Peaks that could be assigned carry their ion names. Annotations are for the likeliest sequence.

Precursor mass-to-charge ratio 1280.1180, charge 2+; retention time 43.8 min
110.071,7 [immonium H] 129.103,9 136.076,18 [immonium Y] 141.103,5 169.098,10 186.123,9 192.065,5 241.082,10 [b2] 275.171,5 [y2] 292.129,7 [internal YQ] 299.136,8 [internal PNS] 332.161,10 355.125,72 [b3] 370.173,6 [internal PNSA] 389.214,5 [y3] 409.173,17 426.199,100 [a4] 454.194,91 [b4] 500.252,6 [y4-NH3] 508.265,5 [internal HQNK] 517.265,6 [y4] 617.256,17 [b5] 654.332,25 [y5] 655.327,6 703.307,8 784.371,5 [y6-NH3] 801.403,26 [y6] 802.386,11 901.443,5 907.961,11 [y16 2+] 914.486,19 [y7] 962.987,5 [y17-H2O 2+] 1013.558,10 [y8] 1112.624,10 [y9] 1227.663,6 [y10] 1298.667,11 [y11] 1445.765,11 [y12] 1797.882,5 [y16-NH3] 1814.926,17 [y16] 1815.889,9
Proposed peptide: (pyro)-QENVYQPNSAFADVVIFHQNKQ - 99%
Chemical formula: C115H167N31O36
Mass error: +1.0 ppm
Share of listed intensity explained: 83%
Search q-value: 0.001
Order not shown by the fragments: Q1-E2, P7-A10, K21-Q22

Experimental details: Sample organism: Diaphorina citri. No protease was used to prepare these peptides. Measurements were performed with Orbitrap Fusion Lumos as the instrument.